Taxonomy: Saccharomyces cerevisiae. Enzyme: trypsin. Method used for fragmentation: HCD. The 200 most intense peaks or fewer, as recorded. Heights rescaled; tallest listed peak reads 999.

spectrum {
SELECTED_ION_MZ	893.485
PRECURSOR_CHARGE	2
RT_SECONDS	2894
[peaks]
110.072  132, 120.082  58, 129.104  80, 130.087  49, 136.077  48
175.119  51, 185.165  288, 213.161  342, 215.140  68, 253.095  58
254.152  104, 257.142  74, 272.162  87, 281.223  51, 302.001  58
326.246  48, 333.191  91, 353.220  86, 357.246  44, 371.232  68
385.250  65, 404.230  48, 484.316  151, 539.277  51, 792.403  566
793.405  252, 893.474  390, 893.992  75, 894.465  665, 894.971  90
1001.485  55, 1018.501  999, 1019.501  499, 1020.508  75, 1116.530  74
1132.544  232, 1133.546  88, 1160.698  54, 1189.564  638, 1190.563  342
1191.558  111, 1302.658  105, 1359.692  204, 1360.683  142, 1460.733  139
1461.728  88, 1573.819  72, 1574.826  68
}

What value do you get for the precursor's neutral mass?
Result 1784.955 Da; calc: (m/z − 1.00728) × 2.

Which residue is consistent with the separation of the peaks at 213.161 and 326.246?
Peak-to-peak difference 113.085; matches leucine or isoleucine (L/I), residue mass 113.084.

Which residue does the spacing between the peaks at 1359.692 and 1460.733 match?
The observed gap, 101.041, agrees with the residue mass of threonine (T), 101.048.

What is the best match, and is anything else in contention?
  LVLTGIGNPEPQYAGTR (prob. 0.99)

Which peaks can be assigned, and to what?
175.119,y1
333.191,y3
404.230,y4
792.403,y7
1018.501,y9
1132.544,y10
1189.564,y11
1302.658,y12
1359.692,y13
1460.733,y14
1573.819,y15
213.161,b2
326.246,b3
484.316,b5
1001.485,y9-NH3
185.165,a2
215.140,LT internal
254.152,LTG-H2O internal
272.162,LTG internal
371.232,VLTG internal
385.250,LTGI internal
136.077,immonium Y
793.405,y7 isotope
1019.501,y9 isotope
1020.508,y9 2nd isotope
1133.546,y10 isotope
1190.563,y11 isotope
1191.558,y11 2nd isotope
1461.728,y14 isotope
1574.826,y15 isotope